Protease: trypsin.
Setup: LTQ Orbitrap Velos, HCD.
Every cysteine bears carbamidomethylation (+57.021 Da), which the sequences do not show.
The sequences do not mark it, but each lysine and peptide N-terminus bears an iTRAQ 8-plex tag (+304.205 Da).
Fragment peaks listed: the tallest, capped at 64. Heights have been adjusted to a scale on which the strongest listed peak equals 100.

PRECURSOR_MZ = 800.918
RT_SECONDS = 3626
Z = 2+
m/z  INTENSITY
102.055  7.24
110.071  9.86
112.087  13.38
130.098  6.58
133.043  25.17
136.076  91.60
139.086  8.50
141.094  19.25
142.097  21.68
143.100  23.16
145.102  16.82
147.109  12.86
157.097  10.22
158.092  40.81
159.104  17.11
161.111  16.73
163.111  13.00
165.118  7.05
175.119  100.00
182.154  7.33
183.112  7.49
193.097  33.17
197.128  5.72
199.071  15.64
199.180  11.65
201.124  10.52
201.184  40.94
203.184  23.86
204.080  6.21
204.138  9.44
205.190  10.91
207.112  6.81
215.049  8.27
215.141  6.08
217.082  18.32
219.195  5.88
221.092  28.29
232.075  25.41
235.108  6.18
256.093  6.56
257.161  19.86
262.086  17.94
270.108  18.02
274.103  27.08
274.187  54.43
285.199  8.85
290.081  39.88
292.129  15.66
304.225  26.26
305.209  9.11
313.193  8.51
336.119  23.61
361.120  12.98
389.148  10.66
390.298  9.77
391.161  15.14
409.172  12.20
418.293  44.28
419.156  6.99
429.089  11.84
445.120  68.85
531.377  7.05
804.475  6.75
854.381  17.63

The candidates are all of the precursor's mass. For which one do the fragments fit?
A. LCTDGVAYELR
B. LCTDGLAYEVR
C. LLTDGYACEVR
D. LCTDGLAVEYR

Best fit: C
In terms of matched b and y ions, the counts are 2 for A, 3 for B, 6 for C and 2 for D.

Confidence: 0.99
Explained peaks: 175.12 [y1] | 136.08 [immonium Y] | 274.19 [y2] | 418.29 [b1] | 158.09 [y1-NH3] | 274.10 [int(TDG)] | 133.04 [immonium C(cam)] | 336.12 [int(DGY)] | 257.16 [y2-NH3] | 854.38 [y7] | 292.13 [int(GYA)] | 112.09 [immonium R-NH3] | 361.12 [int(ACE)] | 389.15 [int(CEV)] | 390.30 [a1] | 305.21 [intact tag] | 102.06 [immonium E] | 531.38 [b2] | 804.48 [b5] | 256.09 [int(TDG-H2O)]